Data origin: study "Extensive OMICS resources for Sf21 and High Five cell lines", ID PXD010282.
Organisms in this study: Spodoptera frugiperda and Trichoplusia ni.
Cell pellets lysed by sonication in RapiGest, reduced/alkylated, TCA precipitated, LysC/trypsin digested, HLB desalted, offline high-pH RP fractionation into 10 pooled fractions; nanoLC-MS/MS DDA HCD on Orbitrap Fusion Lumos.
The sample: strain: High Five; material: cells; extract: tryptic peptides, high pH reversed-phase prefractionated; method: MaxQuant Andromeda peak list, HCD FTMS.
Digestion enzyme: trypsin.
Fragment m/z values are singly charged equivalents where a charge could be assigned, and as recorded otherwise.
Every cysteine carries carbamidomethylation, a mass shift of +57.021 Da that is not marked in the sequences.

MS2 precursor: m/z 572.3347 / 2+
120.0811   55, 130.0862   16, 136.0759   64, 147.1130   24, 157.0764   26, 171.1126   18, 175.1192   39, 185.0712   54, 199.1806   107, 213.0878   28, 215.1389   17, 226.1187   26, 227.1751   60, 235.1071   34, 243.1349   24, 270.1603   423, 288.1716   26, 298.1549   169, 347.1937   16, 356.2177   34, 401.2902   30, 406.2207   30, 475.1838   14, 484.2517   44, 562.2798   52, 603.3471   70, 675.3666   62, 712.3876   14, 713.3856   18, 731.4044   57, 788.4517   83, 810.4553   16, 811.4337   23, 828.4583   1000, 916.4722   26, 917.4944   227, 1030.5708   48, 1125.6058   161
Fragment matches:
147.1130 y1
562.2798 y5
675.3666 y6
788.4517 y7
917.4944 y8
1030.5708 y9
227.1751 b2
356.2177 b3
130.0862 y1-17
199.1806 a2
Match: ILEIISNVDK, firm
Molecular formula: C51H90N12O17; Calculated monoisotopic mass: 1142.6547 Da; Error: +0.1 ppm; Intensity explained: 22%; Backbone bonds with an ion: 6 of 9; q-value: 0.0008